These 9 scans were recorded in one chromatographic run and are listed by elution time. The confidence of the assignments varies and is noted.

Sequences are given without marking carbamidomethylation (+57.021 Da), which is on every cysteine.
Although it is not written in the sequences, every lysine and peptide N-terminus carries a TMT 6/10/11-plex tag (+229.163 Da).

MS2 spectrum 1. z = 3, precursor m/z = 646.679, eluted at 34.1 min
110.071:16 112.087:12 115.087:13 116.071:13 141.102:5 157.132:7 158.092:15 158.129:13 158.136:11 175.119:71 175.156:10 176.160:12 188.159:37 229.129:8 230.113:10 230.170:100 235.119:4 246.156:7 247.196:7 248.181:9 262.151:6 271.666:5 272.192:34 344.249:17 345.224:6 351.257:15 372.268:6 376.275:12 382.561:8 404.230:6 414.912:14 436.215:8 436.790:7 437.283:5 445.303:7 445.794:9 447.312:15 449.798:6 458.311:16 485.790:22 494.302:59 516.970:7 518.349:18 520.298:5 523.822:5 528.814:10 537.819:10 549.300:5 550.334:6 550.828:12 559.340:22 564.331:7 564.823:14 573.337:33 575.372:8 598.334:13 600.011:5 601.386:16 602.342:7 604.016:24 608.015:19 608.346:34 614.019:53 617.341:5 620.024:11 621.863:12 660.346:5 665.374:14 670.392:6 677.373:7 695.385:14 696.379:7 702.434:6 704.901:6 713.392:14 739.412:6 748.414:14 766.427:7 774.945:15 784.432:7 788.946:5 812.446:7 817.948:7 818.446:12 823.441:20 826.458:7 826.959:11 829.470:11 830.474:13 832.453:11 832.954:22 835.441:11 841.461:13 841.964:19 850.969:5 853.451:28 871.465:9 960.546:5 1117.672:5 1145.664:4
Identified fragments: y1 = 175.119, y2 = 246.156, y3 = 345.224, b2++ = 372.268, b3++ = 436.790, b4++ = 494.302, b5++ = 537.819, b6 = 1145.664, b6++ = 573.337, b7++ = 621.863, b8++ = 670.392, y1-NH3 = 158.092, y2-NH3 = 229.129, y6-H3PO4 = 598.334, y7-H3PO4 = 695.385, y8-H3PO4 = 766.427, y9-H3PO4 = 853.451, b4-NH3++ = 485.790, b5-H2O++ = 528.814, b6-H2O++ = 564.331, b6-NH3++ = 564.823, b9-H3PO4++ = 704.901, b10-H3PO4++ = 748.414, a6 = 1117.672, p-H3PO4+++ = 614.019, imm(R-NH3) = 112.087, whole tag = 230.170
Top candidate: KREDSAPPS(ph)SVAR
Confidence in the match: fair
Other contenders: KREDSAPPSS(ph)VAR [speculative]
Organism: Homo sapiens | Precursor neutral mass: 1937.015 Da

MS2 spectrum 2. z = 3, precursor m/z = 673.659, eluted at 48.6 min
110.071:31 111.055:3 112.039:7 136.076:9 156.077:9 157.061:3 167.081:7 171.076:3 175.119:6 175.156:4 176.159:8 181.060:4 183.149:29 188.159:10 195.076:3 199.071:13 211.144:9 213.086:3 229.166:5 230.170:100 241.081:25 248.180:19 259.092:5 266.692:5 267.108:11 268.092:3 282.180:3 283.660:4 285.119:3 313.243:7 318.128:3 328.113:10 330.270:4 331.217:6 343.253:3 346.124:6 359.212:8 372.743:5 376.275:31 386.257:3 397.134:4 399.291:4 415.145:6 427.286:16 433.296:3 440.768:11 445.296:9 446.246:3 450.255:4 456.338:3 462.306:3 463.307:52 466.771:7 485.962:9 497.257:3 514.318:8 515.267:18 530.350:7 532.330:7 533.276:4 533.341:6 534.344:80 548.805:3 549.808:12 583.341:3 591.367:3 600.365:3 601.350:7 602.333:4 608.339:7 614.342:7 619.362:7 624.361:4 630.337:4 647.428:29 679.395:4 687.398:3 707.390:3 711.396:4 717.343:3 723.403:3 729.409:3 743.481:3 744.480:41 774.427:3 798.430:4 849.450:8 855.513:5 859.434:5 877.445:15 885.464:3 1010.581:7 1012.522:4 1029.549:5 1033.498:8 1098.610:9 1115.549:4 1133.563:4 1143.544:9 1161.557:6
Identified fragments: y1 = 376.275, y2++ = 266.692, y6++ = 466.771, b1 = 359.212, b2 = 446.246, y8-H3PO4 = 1098.610, y8-H3PO4++ = 549.808, b3-H3PO4 = 515.267, a1 = 331.217, whole tag = 230.170
Top candidate: ESS(ph)PIPS(ph)PTSDRK
Confidence in the match: good
Other contenders: nothing close
Modifications: phosphorylation on S3 and phosphorylation on S7 | Monoisotopic mass: 2017.9528 Da | Organism: Homo sapiens | Precursor neutral mass: 2017.955 Da

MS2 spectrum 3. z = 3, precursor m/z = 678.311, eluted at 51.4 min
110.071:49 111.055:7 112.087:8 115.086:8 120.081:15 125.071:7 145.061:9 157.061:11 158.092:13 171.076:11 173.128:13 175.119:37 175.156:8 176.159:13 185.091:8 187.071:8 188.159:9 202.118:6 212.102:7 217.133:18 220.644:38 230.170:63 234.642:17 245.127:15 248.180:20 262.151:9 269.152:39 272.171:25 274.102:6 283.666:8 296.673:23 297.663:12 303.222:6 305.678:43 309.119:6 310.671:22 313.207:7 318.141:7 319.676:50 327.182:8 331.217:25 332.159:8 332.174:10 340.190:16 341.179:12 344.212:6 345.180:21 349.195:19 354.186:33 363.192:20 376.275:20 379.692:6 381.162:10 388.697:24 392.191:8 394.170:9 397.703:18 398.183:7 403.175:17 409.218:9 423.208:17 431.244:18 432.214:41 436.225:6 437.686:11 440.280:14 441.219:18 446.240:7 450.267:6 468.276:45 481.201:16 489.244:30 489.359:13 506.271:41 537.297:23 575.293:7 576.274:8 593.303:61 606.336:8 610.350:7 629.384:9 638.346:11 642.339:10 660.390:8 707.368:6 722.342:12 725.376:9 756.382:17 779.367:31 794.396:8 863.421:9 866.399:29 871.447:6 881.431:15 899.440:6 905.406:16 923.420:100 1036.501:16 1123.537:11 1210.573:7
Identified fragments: y1 = 175.119, y2 = 262.151, y3 = 409.218, y4 = 506.271, y5 = 593.303, y6 = 722.342, y7 = 779.367, y8 = 866.399, y9 = 923.420, y10 = 1036.501, y11 = 1123.537, y12 = 1210.573, b1 = 331.217, b2 = 468.276, b2++ = 234.642, b3++ = 318.141, y1-NH3 = 158.092, y2-NH3 = 245.127, y3-NH3 = 392.191, y4-NH3 = 489.244, y5-H2O = 575.293, y5-NH3 = 576.274, y9-H2O = 905.406, b2-H2O = 450.267, b3-H3PO4 = 537.297, b3-H3PO4++ = 269.152, b4-H3PO4 = 638.346, b4-H3PO4++ = 319.676, b5-H3PO4 = 725.376, b5-H3PO4++ = 363.192, b5-H2O++ = 403.175, b7-H3PO4 = 899.440, a1 = 303.222, a2 = 440.280, internal GS = 145.061, internal SP = 185.091, internal GE = 187.071, internal SGE = 274.102, internal SPF = 332.159, imm(H) = 110.071, imm(R-NH3) = 112.087, imm(F) = 120.081, whole tag = 230.170
Top candidate: THS(ph)TSSSLGSGESPFSR
Confidence in the match: firm
Other contenders: nothing close
Modifications: phosphorylation on S3 | Monoisotopic mass: 2031.9102 Da | Organism: Homo sapiens | Precursor neutral mass: 2031.911 Da

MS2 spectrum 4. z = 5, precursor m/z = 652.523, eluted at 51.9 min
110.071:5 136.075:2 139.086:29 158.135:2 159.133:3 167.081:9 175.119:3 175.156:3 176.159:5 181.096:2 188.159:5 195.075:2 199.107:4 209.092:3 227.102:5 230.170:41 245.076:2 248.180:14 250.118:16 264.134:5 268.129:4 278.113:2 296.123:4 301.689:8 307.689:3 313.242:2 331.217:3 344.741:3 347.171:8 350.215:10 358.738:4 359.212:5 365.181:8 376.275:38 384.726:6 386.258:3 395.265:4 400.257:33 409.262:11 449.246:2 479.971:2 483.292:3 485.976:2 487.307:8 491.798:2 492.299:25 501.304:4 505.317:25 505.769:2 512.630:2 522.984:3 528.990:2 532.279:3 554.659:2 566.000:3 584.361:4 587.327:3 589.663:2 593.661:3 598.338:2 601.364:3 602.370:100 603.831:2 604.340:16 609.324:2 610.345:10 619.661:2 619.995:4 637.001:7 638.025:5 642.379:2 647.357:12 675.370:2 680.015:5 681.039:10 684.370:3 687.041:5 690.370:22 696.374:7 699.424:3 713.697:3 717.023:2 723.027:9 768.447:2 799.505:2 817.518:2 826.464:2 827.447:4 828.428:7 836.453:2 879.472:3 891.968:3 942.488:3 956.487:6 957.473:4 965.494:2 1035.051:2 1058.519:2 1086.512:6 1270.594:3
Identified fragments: y1 = 376.275, y2 = 505.317, y3 = 602.370, y3++ = 301.689, y4 = 699.424, y4++ = 350.215, b1 = 359.212, b2++ = 358.738, b3 = 817.518, b3++ = 409.262, b7++ = 768.447, b7+++ = 512.630, b10+++ = 637.001, b11+++ = 680.015, b12+++ = 723.027, y2-H2O = 487.307, y3-H2O = 584.361, y5-H3PO4++ = 384.726, y6-H3PO4++ = 449.246, b3-H2O = 799.505, b3-H2O++ = 400.257, b5-H3PO4++ = 492.299, b5-H2O++ = 532.279, b12-H3PO4++ = 1035.051, a1 = 331.217, internal TP-H2O = 181.096, internal TP = 199.107, internal EP-H2O = 209.092, internal EP = 227.102, internal ED = 245.076, internal PKEED = 828.428, internal PKEEDE = 957.473, whole tag = 230.170
Top candidate: EKTPS(ph)PKEEDEEPES(ph)PPEK
Confidence in the match: good
Other contenders: EKT(ph)PSPKEEDEEPES(ph)PPEK [speculative]
Modifications: phosphorylation on S5 and phosphorylation on S15 | Monoisotopic mass: 3257.5805 Da | Organism: Homo sapiens | Precursor neutral mass: 3257.579 Da

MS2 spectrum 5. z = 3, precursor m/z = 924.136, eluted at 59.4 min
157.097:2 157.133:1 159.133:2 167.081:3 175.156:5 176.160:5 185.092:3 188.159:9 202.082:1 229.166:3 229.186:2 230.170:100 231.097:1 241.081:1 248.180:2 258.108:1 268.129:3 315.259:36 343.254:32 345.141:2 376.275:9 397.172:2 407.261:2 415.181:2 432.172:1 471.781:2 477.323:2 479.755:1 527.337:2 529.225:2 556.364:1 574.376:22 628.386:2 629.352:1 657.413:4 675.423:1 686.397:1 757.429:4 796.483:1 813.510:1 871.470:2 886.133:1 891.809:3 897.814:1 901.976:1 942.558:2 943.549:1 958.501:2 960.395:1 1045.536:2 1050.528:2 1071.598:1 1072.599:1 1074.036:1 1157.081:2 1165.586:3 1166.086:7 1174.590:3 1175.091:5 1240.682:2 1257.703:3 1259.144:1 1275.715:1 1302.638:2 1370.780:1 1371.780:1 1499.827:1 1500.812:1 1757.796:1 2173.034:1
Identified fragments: y1 = 376.275, y2 = 477.323, y3 = 574.376, b1 = 343.254, b3 = 527.337, b4 = 628.386, b5 = 757.429, b6 = 871.470, b7 = 958.501, b8 = 1045.536, b10 = 1302.638, y3-H2O = 556.364, y4-H3PO4 = 657.413, y5-H3PO4 = 813.510, y5-H3PO4++ = 407.261, y6-H3PO4 = 942.558, y6-H3PO4++ = 471.781, y7-H3PO4 = 1071.598, y9-H3PO4 = 1257.703, y9-H3PO4++ = 629.352, y10-H3PO4 = 1370.780, y11-H3PO4 = 1499.827, y19-H3PO4++ = 1165.586, a1 = 315.259, internal PS-CO = 157.097, internal PS-H2O = 167.081, internal PS = 185.092, internal NS = 202.082, internal TE = 231.097, internal QE = 258.108, internal TEN = 345.141, internal PSTE = 415.181, internal STEN = 432.172, internal PSTEN = 529.225, whole tag = 230.170, y7-H3PO4 13C = 1072.599, y19-H3PO4++ 13C = 1166.086, y10-H3PO4 13C = 1371.780
Top candidate: IPSTENSSQEISVEERT(ph)PTK
Confidence in the match: firm
Other contenders: nothing close
Modifications: phosphorylation on T17 | Monoisotopic mass: 2769.3839 Da | Organism: Homo sapiens | Precursor neutral mass: 2769.386 Da

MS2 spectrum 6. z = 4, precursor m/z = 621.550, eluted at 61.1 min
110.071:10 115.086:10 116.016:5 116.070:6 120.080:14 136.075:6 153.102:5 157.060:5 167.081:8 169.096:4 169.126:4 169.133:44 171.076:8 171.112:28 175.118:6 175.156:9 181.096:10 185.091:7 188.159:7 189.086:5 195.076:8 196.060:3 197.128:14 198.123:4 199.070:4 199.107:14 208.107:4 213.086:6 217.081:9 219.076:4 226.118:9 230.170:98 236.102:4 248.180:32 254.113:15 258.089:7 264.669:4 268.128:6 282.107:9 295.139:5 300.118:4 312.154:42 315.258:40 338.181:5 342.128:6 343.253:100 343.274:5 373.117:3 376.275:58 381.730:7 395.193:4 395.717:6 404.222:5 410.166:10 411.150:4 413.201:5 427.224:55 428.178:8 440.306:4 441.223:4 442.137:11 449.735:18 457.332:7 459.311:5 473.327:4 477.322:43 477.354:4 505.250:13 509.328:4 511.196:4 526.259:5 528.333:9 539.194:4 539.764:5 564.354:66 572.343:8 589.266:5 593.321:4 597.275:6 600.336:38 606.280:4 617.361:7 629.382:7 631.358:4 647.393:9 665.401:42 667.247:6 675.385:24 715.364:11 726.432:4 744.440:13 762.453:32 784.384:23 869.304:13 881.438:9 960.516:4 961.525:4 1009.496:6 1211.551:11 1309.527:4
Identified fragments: y1 = 376.275, y2 = 477.322, y3 = 564.354, y4 = 665.401, y5 = 762.453, y5++ = 381.730, b1 = 343.253, b2 = 440.306, b3 = 600.336, b4 = 715.364, b9 = 1309.527, y2-H2O = 459.311, y4-H2O = 647.393, y5-H2O = 744.440, y7-H2O = 960.516, b5-H3PO4 = 784.384, b6-H3PO4 = 881.438, b7-H3PO4 = 1009.496, b9-H3PO4 = 1211.551, a1 = 315.258, a3 = 572.343, internal SDP-H2O = 282.107, internal SDP = 300.118, internal DPV = 312.154, internal PCD = 373.117, internal PVDT = 413.201, internal PQSD = 428.178, whole tag = 230.170, y7-H2O 13C = 961.525
Top candidate: IPCDS(ph)PQSDPVDTPTSTK
Confidence in the match: firm
Other contenders: nothing close
Modifications: phosphorylation on S5 | Monoisotopic mass: 2482.1704 Da | Organism: Homo sapiens | Precursor neutral mass: 2482.171 Da

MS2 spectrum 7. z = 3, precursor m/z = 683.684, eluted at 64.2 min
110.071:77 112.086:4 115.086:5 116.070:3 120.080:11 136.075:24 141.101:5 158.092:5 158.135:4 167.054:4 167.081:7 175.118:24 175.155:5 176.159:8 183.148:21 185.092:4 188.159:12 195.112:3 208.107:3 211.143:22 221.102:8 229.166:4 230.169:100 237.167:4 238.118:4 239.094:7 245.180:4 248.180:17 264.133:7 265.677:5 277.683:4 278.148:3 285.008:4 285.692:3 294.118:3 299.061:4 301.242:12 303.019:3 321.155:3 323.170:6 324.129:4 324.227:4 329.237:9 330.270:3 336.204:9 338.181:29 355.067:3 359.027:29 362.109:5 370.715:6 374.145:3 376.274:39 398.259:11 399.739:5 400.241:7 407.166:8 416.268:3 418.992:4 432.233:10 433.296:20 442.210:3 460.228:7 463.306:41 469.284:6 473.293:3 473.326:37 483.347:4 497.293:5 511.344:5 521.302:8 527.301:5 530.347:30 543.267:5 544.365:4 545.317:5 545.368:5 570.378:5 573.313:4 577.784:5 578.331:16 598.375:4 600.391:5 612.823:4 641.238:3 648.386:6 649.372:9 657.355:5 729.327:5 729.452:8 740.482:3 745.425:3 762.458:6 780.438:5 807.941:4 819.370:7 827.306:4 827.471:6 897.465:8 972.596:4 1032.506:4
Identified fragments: y1 = 175.118, y2 = 338.181, y5++ = 469.284, y8++ = 612.823, b1 = 329.237, b2 = 416.268, y1-NH3 = 158.092, y2-NH3 = 321.155, b2-H2O = 398.259, b3-H2O = 511.344, b4-H3PO4 = 598.375, a1 = 301.242, imm(R-NH3) = 112.086, imm(Y) = 136.075, whole tag = 230.169
Top candidate: VSIS(ph)EGDDKIEYR
Confidence in the match: fair
Other contenders: VS(ph)ISEGDDKIEYR [speculative]
Organism: Homo sapiens | Precursor neutral mass: 2048.030 Da

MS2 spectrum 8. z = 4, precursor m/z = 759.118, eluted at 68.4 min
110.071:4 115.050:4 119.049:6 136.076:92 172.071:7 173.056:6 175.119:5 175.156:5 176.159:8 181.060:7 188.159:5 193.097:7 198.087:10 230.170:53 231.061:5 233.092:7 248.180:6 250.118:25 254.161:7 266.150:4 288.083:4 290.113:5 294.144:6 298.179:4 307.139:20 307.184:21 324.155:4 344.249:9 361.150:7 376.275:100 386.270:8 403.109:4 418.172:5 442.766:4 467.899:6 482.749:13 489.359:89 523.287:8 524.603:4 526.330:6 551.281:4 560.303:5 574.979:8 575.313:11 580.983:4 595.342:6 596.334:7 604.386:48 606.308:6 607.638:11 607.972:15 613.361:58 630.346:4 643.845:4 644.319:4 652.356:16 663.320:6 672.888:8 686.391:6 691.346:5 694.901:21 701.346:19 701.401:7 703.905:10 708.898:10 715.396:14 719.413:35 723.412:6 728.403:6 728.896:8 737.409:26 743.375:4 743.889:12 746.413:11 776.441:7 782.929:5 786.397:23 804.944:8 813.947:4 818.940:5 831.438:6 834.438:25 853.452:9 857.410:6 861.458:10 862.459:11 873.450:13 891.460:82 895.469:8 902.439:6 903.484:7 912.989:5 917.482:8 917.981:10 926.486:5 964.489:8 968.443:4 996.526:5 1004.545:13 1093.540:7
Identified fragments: y1 = 376.275, y2 = 489.359, y3 = 604.386, y4 = 719.413, y5 = 834.438, y6 = 891.460, y7 = 1004.545, b1 = 386.270, b6 = 964.489, b6++ = 482.749, b9++ = 644.319, b11++ = 701.346, b11+++ = 467.899, b13++ = 786.397, b13+++ = 524.603, y4-H2O = 701.401, y6-H2O = 873.450, b3-H2O = 526.330, b4-H3PO4 = 613.361, b4-H3PO4++ = 307.184, b11-H3PO4++ = 652.356, b12-H3PO4++ = 708.898, b13-H3PO4++ = 737.409, b14-H3PO4++ = 818.940, b15-H3PO4++ = 902.439, internal GG = 115.050, internal GD = 173.056, internal DD = 231.061, internal PR = 254.161, internal GDD = 288.083, internal PPE = 324.155, internal GDDD = 403.109, internal PPEGGL = 551.281, imm(Y) = 136.076, whole tag = 230.170
Top candidate: RGTS(ph)PRPPEGGLGYS(ph)QLGDDDLK
Confidence in the match: good
Other contenders: RGT(ph)SPRPPEGGLGYS(ph)QLGDDDLK [speculative]; RGTS(ph)PRPPEGGLGY(ph)SQLGDDDLK [speculative]
Modifications: phosphorylation on S4 and phosphorylation on S15 | Monoisotopic mass: 3032.4411 Da | Precursor neutral mass: 3032.443 Da

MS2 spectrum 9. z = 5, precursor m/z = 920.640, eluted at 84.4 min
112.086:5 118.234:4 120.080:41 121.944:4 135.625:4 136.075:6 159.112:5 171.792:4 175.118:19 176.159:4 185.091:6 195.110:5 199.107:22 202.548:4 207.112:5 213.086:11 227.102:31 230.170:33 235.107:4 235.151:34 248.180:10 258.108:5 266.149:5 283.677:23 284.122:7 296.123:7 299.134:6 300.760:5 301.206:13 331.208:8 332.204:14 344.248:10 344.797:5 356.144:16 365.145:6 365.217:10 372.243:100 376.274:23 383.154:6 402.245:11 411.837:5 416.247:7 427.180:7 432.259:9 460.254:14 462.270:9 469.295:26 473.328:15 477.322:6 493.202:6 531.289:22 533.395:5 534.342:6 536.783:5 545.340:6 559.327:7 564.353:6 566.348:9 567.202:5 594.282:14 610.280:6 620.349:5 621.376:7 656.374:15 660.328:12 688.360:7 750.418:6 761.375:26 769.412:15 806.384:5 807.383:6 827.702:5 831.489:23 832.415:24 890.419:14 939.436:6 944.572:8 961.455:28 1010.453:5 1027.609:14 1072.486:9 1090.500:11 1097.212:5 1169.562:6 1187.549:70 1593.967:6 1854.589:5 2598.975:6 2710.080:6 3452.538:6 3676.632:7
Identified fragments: y1 = 175.118, y3 = 331.208, y4 = 402.245, y5 = 531.289, y5++ = 266.149, y6 = 660.328, y7 = 761.375, y8 = 832.415, y9 = 961.455, y10 = 1090.500, y11 = 1187.549, y11++ = 594.282, b1 = 301.206, b2 = 372.243, b3 = 469.295, b4 = 566.348, b7 = 831.489, b8 = 944.572, y10-H2O = 1072.486, b9-H3PO4 = 1027.609, a2 = 344.248, internal PD-CO = 185.091, internal PP = 195.110, internal PE-CO = 199.107, internal SF-CO = 207.112, internal PD = 213.086, internal PE = 227.102, internal SF = 235.107, internal EAG = 258.108, internal PEE = 356.144, internal PEEA = 427.180, internal PPPPA = 460.254, imm(R-NH3) = 112.086, imm(F) = 120.080, whole tag = 230.170
Top candidate: AAPPPPALT(ph)PDSQTVDSSCKT(ph)PEVSFLPEEATEEAGVR
Confidence in the match: speculative
Other contenders: AAPPPPALT(ph)PDSQTVDS(ph)SCKTPEVSFLPEEATEEAGVR [speculative]; AAPPPPALT(ph)PDSQTVDSSCKTPEVS(ph)FLPEEATEEAGVR [speculative]; AAPPPPALT(ph)PDSQTVDSS(ph)CKTPEVSFLPEEATEEAGVR [speculative]
Precursor neutral mass: 4598.164 Da

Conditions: Organism: Homo sapiens. Sample details: strain: KKU-213; material: biliary tract cancer cells; extract: IMAC phosphopeptide enrichment. The protease here was trypsin. Spectra from Q Exactive.